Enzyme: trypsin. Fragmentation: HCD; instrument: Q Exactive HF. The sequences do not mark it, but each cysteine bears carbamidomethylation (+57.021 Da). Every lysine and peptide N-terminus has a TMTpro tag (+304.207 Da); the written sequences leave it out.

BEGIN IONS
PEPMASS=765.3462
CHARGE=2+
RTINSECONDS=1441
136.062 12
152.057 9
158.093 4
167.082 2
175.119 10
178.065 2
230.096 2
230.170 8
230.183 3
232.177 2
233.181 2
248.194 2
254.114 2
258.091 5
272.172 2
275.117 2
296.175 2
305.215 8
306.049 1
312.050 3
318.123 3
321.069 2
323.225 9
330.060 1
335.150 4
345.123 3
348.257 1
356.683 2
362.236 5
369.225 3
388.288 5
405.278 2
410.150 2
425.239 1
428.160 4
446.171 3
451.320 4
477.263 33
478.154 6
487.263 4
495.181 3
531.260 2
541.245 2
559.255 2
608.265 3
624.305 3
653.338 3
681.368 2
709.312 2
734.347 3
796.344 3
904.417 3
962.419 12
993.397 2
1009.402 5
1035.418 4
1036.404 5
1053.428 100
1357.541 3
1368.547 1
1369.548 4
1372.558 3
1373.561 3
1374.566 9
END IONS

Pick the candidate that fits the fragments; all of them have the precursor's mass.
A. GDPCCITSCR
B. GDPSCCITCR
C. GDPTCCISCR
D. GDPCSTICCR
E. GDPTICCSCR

D; GDPCSTICCR.

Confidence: 0.99
Peaks accounted for: 158.093 (y(1)-NH3+), 175.119 (y(1)+), 230.096 (int. PC-CO), 258.091 (int. PC), 305.215 (cleaved tag), 318.123 (y(2)-NH3+), 321.069 (int. CC), 335.150 (y(2)+), 345.123 (int. PCS), 362.236 (b(1)+), 446.171 (int. PCST), 477.263 (b(2)+), 478.154 (y(3)-NH3+), 495.181 (y(3)+), 559.255 (int. PCSTI), 608.265 (y(4)+), 709.312 (y(5)+), 734.347 (b(4)+), 796.344 (y(6)+), 904.417 (b(6)-H2O+), 1035.418 (y(8)-H2O+), 1036.404 (y(8)-NH3+), 1053.428 (y(8)+)